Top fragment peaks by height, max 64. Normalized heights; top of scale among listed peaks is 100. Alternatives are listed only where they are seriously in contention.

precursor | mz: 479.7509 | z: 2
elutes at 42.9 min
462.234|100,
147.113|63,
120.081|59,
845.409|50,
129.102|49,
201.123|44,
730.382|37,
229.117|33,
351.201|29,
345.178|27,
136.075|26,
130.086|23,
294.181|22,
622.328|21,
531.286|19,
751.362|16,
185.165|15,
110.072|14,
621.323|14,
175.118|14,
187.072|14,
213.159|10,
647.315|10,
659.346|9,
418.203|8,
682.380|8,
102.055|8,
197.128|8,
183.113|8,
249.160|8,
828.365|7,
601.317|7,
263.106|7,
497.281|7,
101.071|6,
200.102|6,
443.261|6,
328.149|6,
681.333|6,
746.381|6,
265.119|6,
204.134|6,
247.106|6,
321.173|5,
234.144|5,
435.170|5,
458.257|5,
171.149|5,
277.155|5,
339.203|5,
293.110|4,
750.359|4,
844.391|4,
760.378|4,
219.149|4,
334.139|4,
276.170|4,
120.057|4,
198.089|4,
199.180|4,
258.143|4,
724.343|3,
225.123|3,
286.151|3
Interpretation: IDAQLNER
Confidence in the match: 99%
Runners-up: none in contention
Modifications: none; Precursor error: -0.7 ppm; Matched intensity: 25%; Cleavages seen: 6 of 7; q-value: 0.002; Order taken from the database: N6-E7
Assigned peaks: 845.409 [y7], 201.123 [a2], 730.382 [y6], 229.117 [b2], 531.286 [y4], 175.118 [y1], 659.346 [y5], 418.203 [y3], 102.055 [imm(E)], 101.071 [imm(Q)], 321.173 [y5-H2O++], 286.151 [y2-H2O]

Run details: Proteolytic enzyme: trypsin. The technique used to fragment the peptides was HCD.